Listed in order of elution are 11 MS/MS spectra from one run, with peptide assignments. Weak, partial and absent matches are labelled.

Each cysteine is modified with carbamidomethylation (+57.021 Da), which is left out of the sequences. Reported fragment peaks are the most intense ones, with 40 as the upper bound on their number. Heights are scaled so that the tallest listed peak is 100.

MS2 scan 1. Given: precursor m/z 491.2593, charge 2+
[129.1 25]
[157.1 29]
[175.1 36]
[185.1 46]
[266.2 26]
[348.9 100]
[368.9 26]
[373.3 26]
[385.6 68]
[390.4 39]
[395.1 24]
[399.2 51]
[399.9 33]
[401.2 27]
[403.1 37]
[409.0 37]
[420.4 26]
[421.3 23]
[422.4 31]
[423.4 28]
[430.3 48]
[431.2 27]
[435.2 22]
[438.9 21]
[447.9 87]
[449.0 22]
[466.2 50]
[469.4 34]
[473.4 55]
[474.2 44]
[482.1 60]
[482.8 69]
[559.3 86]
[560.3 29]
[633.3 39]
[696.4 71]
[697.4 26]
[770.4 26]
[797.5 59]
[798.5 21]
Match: SPTHQ[Deamidated]AALR
Posterior probability: 95%
Other possibilities: none close
Modifications: deamidation on Q5; Elemental formula: C41H68N14O14
Fragment assignments:
348.9  y6(2+)
447.9  y8(2+)
559.3  y5
696.4  y6
482.1  precursor-18(2+)
797.5  y7
399.2  y7(2+)
430.3  y4
185.1  b2
175.1  y1
157.1  a2 or y1-18
560.3  y5+i
697.4  y6+i
798.5  y7+i
438.9  y8-18(2+)

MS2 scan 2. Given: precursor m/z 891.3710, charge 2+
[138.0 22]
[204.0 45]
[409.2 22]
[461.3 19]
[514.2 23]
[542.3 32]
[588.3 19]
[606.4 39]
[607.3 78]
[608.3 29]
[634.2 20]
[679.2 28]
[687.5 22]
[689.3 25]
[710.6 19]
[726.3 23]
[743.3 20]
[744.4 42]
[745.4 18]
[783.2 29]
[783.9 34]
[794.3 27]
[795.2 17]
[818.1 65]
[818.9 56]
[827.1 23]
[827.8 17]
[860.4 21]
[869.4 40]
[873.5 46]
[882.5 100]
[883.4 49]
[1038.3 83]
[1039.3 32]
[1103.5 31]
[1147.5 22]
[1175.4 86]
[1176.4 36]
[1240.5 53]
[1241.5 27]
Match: TDTSHHDQ[Deamidated]DHPTFN[Deamidated]K
Posterior probability: 75%
Other possibilities: none close
Fragment assignments:
882.5  precursor-18(2+)
1175.4  b10
1038.3  b9
607.3  y5
1240.5  y10
744.4  y6
1176.4  b10+i
1039.3  b9+i
542.3  b5
1103.5  y9
608.3  y5+i
679.2  b6
1241.5  y10+i
794.3  b7
689.3  y11(2+)
726.3  y6-18
514.2  a5
409.2  y3
687.5  b12(2+)
588.3  b10(2+)
745.4  y6+i
795.2  b7+i

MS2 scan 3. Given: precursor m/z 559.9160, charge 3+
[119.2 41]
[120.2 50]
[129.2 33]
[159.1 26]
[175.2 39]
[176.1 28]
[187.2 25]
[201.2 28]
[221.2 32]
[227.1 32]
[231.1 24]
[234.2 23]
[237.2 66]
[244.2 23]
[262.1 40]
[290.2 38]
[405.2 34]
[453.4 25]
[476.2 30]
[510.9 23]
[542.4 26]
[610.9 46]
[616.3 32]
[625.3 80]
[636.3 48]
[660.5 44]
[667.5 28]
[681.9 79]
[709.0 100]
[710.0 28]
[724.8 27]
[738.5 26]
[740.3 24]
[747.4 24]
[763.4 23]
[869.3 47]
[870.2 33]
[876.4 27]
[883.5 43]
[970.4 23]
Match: unassigned

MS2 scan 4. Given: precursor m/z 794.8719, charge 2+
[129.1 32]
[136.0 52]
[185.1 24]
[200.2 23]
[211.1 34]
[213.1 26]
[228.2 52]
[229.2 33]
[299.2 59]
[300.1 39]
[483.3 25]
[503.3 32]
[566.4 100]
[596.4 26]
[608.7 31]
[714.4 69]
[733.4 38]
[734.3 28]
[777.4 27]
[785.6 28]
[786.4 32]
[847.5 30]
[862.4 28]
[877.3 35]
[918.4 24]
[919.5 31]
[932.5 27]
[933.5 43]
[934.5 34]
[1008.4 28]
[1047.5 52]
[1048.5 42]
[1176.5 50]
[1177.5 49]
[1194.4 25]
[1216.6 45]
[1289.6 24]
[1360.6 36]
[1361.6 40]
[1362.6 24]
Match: VQ[Deamidated]ALEEANN[Deamidated]DLENK
Posterior probability: 40%
Other possibilities: VQALEEAN[Deamidated]N[Deamidated]DLENK (35%); VQ[Deamidated]ALEEAN[Deamidated]NDLENK (5%)
These differ only in where the modification sits.
Fragment assignments for the leading candidate:
1047.5  y9
1176.5  y10
1048.5  y9+i
733.4  y6
1360.6  y12
211.1  b2-18
129.1  y1-18
503.3  y4
847.5  y7
785.6  precursor-18(2+)
918.4  y8
1289.6  y11

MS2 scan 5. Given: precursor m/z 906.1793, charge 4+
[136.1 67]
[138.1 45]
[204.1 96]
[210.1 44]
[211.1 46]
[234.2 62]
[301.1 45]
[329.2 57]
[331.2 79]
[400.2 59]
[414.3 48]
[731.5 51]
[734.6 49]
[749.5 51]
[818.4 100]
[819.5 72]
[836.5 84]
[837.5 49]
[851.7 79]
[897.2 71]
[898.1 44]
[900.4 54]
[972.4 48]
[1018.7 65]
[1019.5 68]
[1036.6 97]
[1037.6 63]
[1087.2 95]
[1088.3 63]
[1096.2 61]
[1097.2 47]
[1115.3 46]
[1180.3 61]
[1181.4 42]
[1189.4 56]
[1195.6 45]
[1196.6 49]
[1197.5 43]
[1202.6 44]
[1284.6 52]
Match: VDNALQSGNSQESVTEQ[Deamidated]DSKDSTYSLSSTLTLSK with an M+1 precursor
Posterior probability: 50%
Other possibilities: VDN[Deamidated]ALQSGNSQESVTEQDSKDSTYSLSSTLTLSK with an M+1 precursor (10%); VDNALQ[Deamidated]SGNSQ[Deamidated]ESVTEQDSKDSTYSLSSTLTLSK (5%); VDNALQSGN[Deamidated]SQ[Deamidated]ESVTEQDSKDSTYSLSSTLTLSK (5%)
Fragment assignments for the leading candidate:
1036.6  y10
836.5  y8
136.1  immonium Y
1037.6  y10+i
234.2  y2
400.2  b4
329.2  b3
749.5  y7
837.5  y8+i
301.1  a3

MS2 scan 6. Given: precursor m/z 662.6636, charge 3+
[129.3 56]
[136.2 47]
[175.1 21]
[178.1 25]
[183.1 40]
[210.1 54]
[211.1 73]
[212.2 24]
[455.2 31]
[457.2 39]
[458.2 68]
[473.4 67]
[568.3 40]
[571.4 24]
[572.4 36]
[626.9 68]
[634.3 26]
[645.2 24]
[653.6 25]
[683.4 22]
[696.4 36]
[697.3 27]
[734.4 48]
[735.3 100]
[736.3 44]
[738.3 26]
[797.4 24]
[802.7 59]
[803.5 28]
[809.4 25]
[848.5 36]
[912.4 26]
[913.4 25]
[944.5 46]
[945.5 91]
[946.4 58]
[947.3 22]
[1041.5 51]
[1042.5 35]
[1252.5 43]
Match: GHLFLQ[Deamidated]TDQPIYNPGQ[Deamidated]R
Posterior probability: 60%
Other possibilities: GHLFLQTDQ[Deamidated]PIYNPGQ[Deamidated]R (15%); GHLFLQ[Deamidated]TDQPIYN[Deamidated]PGQR (10%); GHLFLQTDQ[Deamidated]PIYN[Deamidated]PGQR (10%)
These differ only in where the modification sits.
Fragment assignments for the leading candidate:
735.3  y6
945.5  y8
458.2  y4
473.4  y8(2+)
946.4  y8+i
1041.5  b9
136.2  immonium Y
736.3  y6+i
568.3  b5
457.2  b8(2+)
848.5  y7
572.4  y5
1042.5  b9+i
455.2  b4
178.1  b2-17
645.2  y11(2+)
175.1  y1

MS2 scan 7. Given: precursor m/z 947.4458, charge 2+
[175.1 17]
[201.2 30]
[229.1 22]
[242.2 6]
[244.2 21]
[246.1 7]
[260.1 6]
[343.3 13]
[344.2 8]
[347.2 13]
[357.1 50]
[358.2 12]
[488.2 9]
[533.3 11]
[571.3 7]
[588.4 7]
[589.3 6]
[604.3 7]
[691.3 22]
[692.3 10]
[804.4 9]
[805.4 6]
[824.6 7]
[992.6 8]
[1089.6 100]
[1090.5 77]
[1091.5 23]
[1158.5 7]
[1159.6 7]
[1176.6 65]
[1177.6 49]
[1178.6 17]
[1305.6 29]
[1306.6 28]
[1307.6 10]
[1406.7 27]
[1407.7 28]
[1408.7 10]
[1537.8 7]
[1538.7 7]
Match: DIQMTQ[Deamidated]SPSTLSASVGDR
Posterior probability: 98%
Other possibilities: none close
Modifications: deamidation on Q6; Elemental formula: C76H128N22O32S
Fragment assignments:
1089.6  y11
1176.6  y12
357.1  b3
1177.6  y12+i
201.2  a2
1305.6  y13
1407.7  y14+i
1306.6  y13+i
1406.7  y14
229.1  b2
691.3  y7
175.1  y1
347.2  y3
358.2  b3+i
533.3  y5
692.3  y7+i
804.4  y8
488.2  b4
992.6  y10
571.3  b5-18
1538.7  y15+i
1537.8  y15
1158.5  y12-18
604.3  y6
824.6  y16-18(2+)

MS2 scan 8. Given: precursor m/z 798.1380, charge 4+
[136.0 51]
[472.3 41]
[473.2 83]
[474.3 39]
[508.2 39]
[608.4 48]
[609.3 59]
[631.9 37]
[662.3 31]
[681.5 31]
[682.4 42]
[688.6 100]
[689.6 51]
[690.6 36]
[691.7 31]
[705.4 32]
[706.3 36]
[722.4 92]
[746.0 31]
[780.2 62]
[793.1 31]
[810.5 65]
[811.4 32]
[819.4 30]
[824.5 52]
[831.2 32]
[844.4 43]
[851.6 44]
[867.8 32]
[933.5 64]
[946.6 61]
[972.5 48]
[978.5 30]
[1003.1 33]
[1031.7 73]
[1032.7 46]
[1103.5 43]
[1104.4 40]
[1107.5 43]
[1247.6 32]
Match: RPSCDIDKPPPNIELTGNGYNELTGQ[Deamidated]FR
Posterior probability: 85%
Other possibilities: none close
Modifications: deamidation on Q26; Elemental formula: C137H213N39O47S
Fragment assignments:
722.4  y6
1031.7  b19(2+)
810.5  b14(2+)
609.3  y5
136.0  immonium Y
972.5  b8
851.6  y7
844.4  b7
508.2  y4
1003.1  b18(2+)
746.0  b13(2+)

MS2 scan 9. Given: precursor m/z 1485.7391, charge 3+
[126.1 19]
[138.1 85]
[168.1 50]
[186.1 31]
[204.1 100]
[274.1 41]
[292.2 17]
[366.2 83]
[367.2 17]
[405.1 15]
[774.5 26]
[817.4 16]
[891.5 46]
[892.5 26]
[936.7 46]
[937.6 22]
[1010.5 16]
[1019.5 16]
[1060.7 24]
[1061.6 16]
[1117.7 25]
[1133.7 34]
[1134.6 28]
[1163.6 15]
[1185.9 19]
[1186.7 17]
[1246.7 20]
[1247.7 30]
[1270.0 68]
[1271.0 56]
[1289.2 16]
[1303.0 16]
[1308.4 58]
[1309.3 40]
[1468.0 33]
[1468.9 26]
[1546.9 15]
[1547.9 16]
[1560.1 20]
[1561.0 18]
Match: AGFEWNEDGAGTTPSPGLQ[Deamidated]PAHLTFPLDYHLNQPFIFVLR with an M+1 precursor
Posterior probability: 55%
Other possibilities: AGFEWN[Deamidated]EDGAGTTPSPGLQPAHLTFPLDYHLN[Deamidated]QPFIFVLR (10%); AGFEWNEDGAGTTPSPGLQ[Deamidated]PAHLTFPLDYHLN[Deamidated]QPFIFVLR (10%); AGFEWN[Deamidated]EDGAGTTPSPGLQPAHLTFPLDYHLNQPFIFVLR with an M+1 precursor (10%)
Fragment assignments for the leading candidate:
1270.0  y21(2+)
891.5  y7
936.7  y15(2+)
1133.7  y9
1468.0  y25(2+)
892.5  y7+i
1060.7  y17(2+)
1246.7  y10
1560.1  y27(2+)
1185.9  y19(2+)
1010.5  y16(2+)
1019.5  y8
1547.9  y12+i
817.4  b7-17
1546.9  y12
1163.6  y32-18(3+) or y32-17(3+)
405.1  b4

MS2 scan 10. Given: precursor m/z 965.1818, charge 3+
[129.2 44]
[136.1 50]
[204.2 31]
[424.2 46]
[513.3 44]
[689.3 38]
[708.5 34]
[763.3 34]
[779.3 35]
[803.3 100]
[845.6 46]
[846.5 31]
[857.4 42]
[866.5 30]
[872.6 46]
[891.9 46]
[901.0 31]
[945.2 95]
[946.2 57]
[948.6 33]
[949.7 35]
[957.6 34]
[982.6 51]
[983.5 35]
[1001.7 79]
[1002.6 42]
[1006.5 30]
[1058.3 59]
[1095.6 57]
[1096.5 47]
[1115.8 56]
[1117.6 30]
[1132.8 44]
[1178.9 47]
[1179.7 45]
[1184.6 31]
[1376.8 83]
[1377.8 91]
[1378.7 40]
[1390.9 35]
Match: GSYDLQDLLAQAELPAILHTELNLQK
Posterior probability: 90%
Other possibilities: none close
Modifications: none; Elemental formula: C129H209N33O42; Termini: one end was not made by the enzyme
Fragment assignments:
945.2  y17(2+)
1376.8  y12
1001.7  y18(2+)
1058.3  y19(2+)
1095.6  y9
1115.8  y20(2+)
982.6  y8
136.1  immonium Y
1096.5  y9+i
845.6  y7 or y15(2+)
129.2  y1-18
983.5  y8+i
779.3  b7

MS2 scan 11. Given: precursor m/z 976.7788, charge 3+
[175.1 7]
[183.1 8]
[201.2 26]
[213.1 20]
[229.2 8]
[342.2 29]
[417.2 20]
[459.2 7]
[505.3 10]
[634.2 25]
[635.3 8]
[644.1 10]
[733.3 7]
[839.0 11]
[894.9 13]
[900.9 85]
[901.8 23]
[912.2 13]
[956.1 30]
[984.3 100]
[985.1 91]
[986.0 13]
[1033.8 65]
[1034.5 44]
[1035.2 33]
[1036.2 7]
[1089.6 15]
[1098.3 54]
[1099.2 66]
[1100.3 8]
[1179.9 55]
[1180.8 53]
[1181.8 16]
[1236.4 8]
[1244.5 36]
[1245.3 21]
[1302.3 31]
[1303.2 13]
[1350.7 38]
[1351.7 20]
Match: EVPDEYEVGSFMEEVRQ[Deamidated]ELEDLER
Posterior probability: 85%
Other possibilities: none close
Modifications: deamidation on Q17; Elemental formula: C125H190N30O49S
Fragment assignments:
984.3  y16(2+)
900.9  y22(3+)
1033.8  y17(2+)
1179.9  y19(2+)
1098.3  y18(2+)
1350.7  y22(2+)
1244.5  y20(2+)
1302.3  y21(2+)
956.1  y15(2+)
201.2  a2
417.2  y3
1089.6  y18-18(2+)
912.2  y14(2+)
894.9  y22-18(3+)
839.0  y13(2+)
229.2  b2
1236.4  y20-17(2+)
175.1  y1
733.3  b6

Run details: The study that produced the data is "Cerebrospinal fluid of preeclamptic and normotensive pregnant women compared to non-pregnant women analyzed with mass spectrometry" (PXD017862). This one is from Homo sapiens. Sample conditions: material: cerebrospinal fluid. Protease used: trypsin. Instrument used: Orbitrap Fusion Lumos. Fragmentation used: HCD. Fragment tolerance: 0.5 m/z.